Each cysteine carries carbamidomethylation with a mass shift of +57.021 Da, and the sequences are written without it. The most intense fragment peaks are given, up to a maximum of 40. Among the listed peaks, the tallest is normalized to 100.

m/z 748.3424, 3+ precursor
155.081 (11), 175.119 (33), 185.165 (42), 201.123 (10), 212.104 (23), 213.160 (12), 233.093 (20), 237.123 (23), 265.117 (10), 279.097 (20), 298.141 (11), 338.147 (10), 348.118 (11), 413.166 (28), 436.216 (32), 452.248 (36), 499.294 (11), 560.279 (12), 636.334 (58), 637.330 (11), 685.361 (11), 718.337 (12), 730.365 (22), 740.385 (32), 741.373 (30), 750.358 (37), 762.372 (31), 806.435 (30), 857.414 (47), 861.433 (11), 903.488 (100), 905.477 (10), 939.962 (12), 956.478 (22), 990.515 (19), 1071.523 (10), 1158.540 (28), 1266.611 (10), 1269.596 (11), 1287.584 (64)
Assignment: YSEWTSPAEDSSPGISLSSSR (strong, 90%)
Measured neutral mass: 2242.005 Da
Peak assignments: y9 (903.49); y6 (636.33); y9^2 (452.25); y1 (175.12); y4 (436.22); y8 (806.44); int PAED (413.17); b2-H2O (233.09); y10 (990.52); int PAE (298.14)

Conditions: Organism: Homo sapiens. Conditions of this sample: strain: SNU175. Proteins were cut into peptides with trypsin. Tandem mass spectra were obtained by HCD.